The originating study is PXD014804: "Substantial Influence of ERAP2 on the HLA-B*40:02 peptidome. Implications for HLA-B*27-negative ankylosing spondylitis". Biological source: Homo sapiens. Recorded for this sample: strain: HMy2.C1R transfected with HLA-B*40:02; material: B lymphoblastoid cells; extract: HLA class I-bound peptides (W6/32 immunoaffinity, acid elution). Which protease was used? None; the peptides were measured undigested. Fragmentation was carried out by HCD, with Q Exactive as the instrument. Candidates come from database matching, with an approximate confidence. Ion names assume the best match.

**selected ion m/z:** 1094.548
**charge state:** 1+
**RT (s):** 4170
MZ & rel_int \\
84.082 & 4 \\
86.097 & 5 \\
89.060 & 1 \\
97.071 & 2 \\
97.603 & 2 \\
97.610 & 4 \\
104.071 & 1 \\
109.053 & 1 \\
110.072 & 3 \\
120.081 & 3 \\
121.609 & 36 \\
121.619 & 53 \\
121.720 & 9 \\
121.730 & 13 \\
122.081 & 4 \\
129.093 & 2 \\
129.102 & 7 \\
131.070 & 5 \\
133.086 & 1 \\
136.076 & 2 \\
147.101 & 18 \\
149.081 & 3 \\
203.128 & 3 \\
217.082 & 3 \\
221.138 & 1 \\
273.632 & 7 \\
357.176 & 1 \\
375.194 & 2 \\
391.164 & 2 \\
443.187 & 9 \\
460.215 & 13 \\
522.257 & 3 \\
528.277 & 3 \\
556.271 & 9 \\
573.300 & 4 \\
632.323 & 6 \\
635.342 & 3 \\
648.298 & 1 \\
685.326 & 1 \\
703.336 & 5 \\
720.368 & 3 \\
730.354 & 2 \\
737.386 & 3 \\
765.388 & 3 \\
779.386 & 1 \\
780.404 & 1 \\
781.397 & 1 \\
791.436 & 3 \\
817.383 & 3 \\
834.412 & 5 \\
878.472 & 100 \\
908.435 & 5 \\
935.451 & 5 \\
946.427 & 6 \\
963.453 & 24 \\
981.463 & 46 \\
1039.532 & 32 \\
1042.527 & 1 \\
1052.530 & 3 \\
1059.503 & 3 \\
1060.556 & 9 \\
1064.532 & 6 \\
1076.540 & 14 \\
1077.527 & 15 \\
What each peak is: y4 (522.257) | y5 (635.342) | y6 (791.436) | y7 (878.472) | b2 (217.082) | b4 (460.215) | b5 (573.300) | b6 (720.368) | b7 (834.412) | b8 (963.453) | y3-H2O (357.176) | b4-NH3 (443.187) | b5-NH3 (556.271) | b6-NH3 (703.336) | b7-NH3 (817.383) | b8-NH3 (946.427) | precursor-H2O (1076.540) | precursor-NH3 (1077.527) | int. FNE (391.164) | immonium L/I (86.097) | immonium F (120.081)
Best match: SESRIFNEL
Certainty: confident
Mods: none
Matched intensity: 42%
Precursor neutral mass: 1093.541 Da
Order taken from the database: S1-E2